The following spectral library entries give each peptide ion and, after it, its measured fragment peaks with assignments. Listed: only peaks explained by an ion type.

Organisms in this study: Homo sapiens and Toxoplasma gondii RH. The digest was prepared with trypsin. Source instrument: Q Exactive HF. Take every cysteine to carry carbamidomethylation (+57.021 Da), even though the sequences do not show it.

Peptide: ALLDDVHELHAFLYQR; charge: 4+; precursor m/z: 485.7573
110.072 9 imm(H)
120.081 17 imm(F)
136.076 5 imm(Y)
157.134 8 a_2
175.119 8 y_1
185.129 3 b_2
199.181 5 int(LL-CO)
201.124 8 int(LD-CO)
227.177 3 int(LL)
229.119 4 int(LD)
237.136 3 int(VH)
267.109 5 int(HE)
286.152 3 y_2-NH3
332.195 4 int(AFL)
344.143 5 int(LDD)
362.180 7 int(HEL-H2O)
366.180 4 int(VHE)
380.194 5 int(HEL)
466.241 39 y_3
548.267 6 y_13+++
579.327 50 y_4
657.342 28 y_10++
706.872 8 y_11++
726.398 75 y_5
797.431 100 y_6
821.904 58 y_13++
934.489 86 y_7
1047.580 91 y_8
1176.615 79 y_9
Conf.: 99%

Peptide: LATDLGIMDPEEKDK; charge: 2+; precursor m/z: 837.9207
383.194 3 b_4-H2O
387.188 3 int(EEK)
390.239 6 y_3
401.205 8 b_4
484.244 6 int(PEEK)
519.280 8 y_4
553.295 3 b_6-H2O
599.267 10 int(PEEKD)
637.819 3 y_11++
648.322 4 y_5
727.364 9 y_6-H2O
745.373 100 y_6
860.401 23 y_7
991.442 44 y_8
1104.524 23 y_9
1161.548 83 y_10
1274.624 18 y_11
Conf.: 99%

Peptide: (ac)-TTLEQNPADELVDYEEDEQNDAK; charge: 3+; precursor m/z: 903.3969
136.076 3 imm(Y)
227.103 11 b_2-H2O
284.125 6 int(PAD)
330.203 3 a_3
340.189 8 b_3-H2O
358.200 12 b_3
413.168 12 int(PADE)
447.221 9 y_4
487.242 9 b_4
558.257 9 y_5-NH3
575.283 10 y_5
625.322 4 int(PADELV)
686.310 8 y_6-H2O
704.323 23 y_6
712.318 6 b_6-NH3
729.346 15 b_6
802.321 4 y_7-NH3
819.350 30 y_7
897.399 8 precursor-H2O+++
930.376 20 y_8-H2O
948.390 52 y_8
995.431 4 b_9-NH3
1059.417 16 y_9-H2O
1077.433 63 y_9
1124.474 6 b_10-NH3
1240.499 47 y_10
1337.514 21 y_11-H2O
1355.527 100 y_11
1454.595 47 y_12
Conf.: 99%

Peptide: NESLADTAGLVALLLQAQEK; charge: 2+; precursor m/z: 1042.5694
129.103 2 y_1-H2O
143.119 1 int(GL-CO)
147.113 2 y_1
171.114 1 int(GL)
173.129 3 int(SL-CO)
201.124 3 int(SL)
244.093 16 b_2
300.157 3 int(LAD)
313.115 16 b_3-H2O
331.124 8 b_3
387.188 7 y_3-NH3
426.199 15 b_4-H2O
475.254 15 y_4
603.312 15 y_5
716.400 66 y_6
829.491 29 y_7
942.573 23 y_8
1013.593 56 y_9
1112.669 45 y_10
1282.776 100 y_12
1353.821 32 y_13
Conf.: 99%

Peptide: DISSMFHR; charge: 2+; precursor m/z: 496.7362
110.072 4 imm(H)
120.081 9 imm(F)
175.120 11 y_1
201.124 20 a_2
229.119 3 b_2
312.178 2 y_2
459.247 8 y_3
590.291 9 y_4
677.323 20 y_5
747.332 9 y_6-NH3
764.355 100 y_6
Conf.: 99%